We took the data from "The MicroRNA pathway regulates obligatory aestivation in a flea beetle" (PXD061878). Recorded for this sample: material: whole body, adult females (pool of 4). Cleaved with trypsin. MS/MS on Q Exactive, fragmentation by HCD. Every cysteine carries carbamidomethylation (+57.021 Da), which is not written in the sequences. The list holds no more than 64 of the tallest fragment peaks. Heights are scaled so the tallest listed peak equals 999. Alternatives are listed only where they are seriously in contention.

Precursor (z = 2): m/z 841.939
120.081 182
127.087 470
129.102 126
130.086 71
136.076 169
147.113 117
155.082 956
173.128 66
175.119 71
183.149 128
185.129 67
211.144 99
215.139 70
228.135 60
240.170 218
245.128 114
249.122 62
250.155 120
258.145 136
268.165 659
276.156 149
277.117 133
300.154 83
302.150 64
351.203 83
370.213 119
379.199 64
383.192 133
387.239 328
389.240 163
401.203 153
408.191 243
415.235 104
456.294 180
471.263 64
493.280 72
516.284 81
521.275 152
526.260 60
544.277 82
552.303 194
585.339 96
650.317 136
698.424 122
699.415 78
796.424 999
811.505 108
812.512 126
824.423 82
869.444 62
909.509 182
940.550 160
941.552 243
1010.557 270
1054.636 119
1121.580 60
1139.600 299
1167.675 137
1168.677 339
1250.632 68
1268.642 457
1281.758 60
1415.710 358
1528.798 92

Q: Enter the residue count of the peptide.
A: Peptide length = 14 residues.

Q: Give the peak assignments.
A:
147.113 → y1 +K
276.156 → y2 +E
389.240 → y3 +I
552.303 → y4 +Y
796.424 → y6 +PF
909.509 → y7 +L
1010.557 → y8 +T
1139.600 → y9 +E
1268.642 → y10 +E
1415.710 → y11 +F
1528.798 → y12 +L
155.082 → b2 +GP
268.165 → b3 +L
415.235 → b4 +F
544.277 → b5 +E
129.102 → y1-H2O
130.086 → y1-NH3
258.145 → y2-H2O
1121.580 → y9-H2O
1250.632 → y10-H2O
250.155 → b3-H2O
869.444 → b8-H2O
127.087 → a2
240.170 → a3
387.239 → a4
516.284 → a5
183.149 → internal-PL-CO
211.144 → internal-PL
215.139 → internal-TL
245.128 → internal-PF
249.122 → internal-FE-CO
277.117 → internal-FE
408.191 → internal-PFY
521.275 → internal-LPFY
650.317 → internal-PFYIE
120.081 → Imm-F
136.076 → Imm-Y

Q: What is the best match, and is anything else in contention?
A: GPLFEETLPFYIEK
Confidence in the match: near certain, 99%
Alternatives: none

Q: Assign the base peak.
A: m/z 796.424 is assigned as y6, that is, the last 6 residues (PFYIEK), charge 1+.

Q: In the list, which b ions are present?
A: b2, b3, b4 and b5.